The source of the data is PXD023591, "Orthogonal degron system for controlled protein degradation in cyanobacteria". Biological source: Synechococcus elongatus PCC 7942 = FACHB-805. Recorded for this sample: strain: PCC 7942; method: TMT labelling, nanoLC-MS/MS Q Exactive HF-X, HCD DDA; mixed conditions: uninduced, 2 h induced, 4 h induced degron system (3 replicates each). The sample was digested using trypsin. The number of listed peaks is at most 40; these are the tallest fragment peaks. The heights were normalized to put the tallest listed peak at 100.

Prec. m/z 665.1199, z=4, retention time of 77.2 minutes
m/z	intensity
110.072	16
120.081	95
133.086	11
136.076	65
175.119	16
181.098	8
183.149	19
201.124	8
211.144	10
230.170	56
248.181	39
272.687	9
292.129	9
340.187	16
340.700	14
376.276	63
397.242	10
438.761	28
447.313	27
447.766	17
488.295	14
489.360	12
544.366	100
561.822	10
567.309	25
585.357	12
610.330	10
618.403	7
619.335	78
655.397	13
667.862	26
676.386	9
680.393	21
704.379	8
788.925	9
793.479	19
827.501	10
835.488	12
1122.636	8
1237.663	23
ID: [+229.1629]-AEHIITVEDPIEFVYQPAK[+229.1629]
P(correct): 99%
Could also be: none
PTMs: a TMT 6/10/11-plex tag on the N-terminus and a TMT 6/10/11-plex tag on K19 | Chemical formula: C118[13C]8H195N25[15N]2O35 | Theoretical neutral mass: 2656.4518 Da | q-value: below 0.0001 | Observed mass: 2656.450 Da
Interpreted peaks: 376.28 is y1, 447.31 is y2, 544.37 is y3, 272.69 is y3(2+), 835.49 is y5, 567.31 is b3, 680.39 is b4, 340.70 is b4(2+), 793.48 is b5, 397.24 is b5(2+), 447.77 is b6(2+), 1122.64 is b8, 561.82 is b8(2+), 1237.66 is b9, 619.34 is b9(2+), 667.86 is b10(2+), 788.93 is b12(2+), 655.40 is y4-NH3, 438.76 is b6-H2O(2+), 488.30 is b7-H2O(2+), 610.33 is b9-H2O(2+), 183.15 is internal-PI-CO, 201.12 is internal-TV, 211.14 is internal-PI, 292.13 is internal-YQ, 340.19 is internal-PIE, 110.07 is immonium H, 120.08 is immonium F, 136.08 is immonium Y, 230.17 is whole tag